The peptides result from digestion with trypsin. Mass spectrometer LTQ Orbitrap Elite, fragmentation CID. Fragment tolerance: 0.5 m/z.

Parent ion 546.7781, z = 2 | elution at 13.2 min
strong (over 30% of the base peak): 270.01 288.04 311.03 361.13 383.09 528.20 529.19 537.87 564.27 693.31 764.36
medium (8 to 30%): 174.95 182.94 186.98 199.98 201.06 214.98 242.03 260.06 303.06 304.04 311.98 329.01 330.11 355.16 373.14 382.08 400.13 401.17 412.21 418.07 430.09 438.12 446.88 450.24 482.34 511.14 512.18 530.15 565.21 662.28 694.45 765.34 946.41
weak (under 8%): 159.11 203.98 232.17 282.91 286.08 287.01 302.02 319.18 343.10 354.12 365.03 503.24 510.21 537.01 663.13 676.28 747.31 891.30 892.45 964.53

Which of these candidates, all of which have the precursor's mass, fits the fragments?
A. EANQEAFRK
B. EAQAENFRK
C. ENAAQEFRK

Best fit: B

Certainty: 0.99
Peak labels:
m/z 529.19: b5+
m/z 537.87: precursor-H2O++
m/z 311.03: b3-H2O+
m/z 564.27: y4+
m/z 383.09: b4-NH3+ or y6++
m/z 693.31: y5+
m/z 764.36: y6+
m/z 530.15: b5+ iso1
m/z 303.06: y2+
m/z 765.34: y6+ iso1
m/z 382.08: b4-H2O+
m/z 450.24: y3+
m/z 182.94: b2-H2O+
m/z 565.21: y4+ iso1
m/z 446.88: y7++
m/z 482.34: y8++
m/z 694.45: y5+ iso1
m/z 329.01: b3+
m/z 400.13: b4+
m/z 201.06: b2+
m/z 512.18: b5-NH3+
m/z 511.14: b5-H2O+
m/z 946.41: b8+
m/z 747.31: y6-NH3+
m/z 892.45: y7+
m/z 286.08: y2-NH3+
m/z 676.28: y5-NH3+